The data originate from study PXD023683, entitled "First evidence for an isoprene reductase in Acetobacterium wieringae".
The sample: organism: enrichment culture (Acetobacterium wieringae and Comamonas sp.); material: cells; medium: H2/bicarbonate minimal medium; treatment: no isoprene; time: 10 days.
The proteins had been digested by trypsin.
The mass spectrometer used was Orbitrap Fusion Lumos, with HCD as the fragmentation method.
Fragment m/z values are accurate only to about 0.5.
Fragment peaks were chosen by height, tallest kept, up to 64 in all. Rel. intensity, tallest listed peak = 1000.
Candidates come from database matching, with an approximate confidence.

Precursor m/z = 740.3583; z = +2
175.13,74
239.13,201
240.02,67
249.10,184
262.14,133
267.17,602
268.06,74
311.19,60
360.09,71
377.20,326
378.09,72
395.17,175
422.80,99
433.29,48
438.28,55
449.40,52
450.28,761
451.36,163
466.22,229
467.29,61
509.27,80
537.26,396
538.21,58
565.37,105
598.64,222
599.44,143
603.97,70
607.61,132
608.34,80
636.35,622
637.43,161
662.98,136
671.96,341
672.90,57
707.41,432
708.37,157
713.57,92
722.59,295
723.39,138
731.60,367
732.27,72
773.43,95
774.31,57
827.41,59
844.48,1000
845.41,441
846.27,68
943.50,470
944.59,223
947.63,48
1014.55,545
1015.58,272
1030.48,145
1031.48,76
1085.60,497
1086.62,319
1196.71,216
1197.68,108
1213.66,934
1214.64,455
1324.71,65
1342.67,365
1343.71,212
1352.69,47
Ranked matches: {"HEQAAVHAADGFAR": 0.99}
Mods: none
Theoretical neutral mass: 1478.7015 Da
Precursor mass error: +0.4 ppm
Intensity explained: 86%
Bonds covered: 10 of 13
Precursor neutral mass: 1478.702 Da
Residues the ladder does not order: G11-A13
Peak identities: y1 175.13 | a2 239.13 | b2-18 249.10 | b2 267.17 | b3-18 377.20 | b3 395.17 | y8(2+) or b8(2+) 422.80 | y4-17 433.29 | a4 438.28 | y4 450.28 | y4 13C 451.36 | b4 466.22 | b4 13C 467.29 | a5 509.27 | b5 537.26 | b5 13C 538.21 | y5 565.37 | y12(2+) 607.61 | a6 608.34 | y6 or b6 636.35 | y13-18(2+) 662.98 | y13(2+) 671.96 | y7 707.41 | y7 13C 708.37 | p-18(2+) 731.60 | b7 773.43 | b7 13C 774.31 | y8 844.48 | y8 13C 845.41 | y9 943.50 | y9 13C 944.59 | y10 1014.55 | y10 13C 1015.58 | b10 1030.48 | b10 13C 1031.48 | y11 1085.60 | y11 13C 1086.62 | y12-17 1196.71 | y12-17 13C 1197.68 | y12 1213.66 | y12 13C 1214.64 | y13-18 1324.71 | y13 1342.67 | y13 13C 1343.71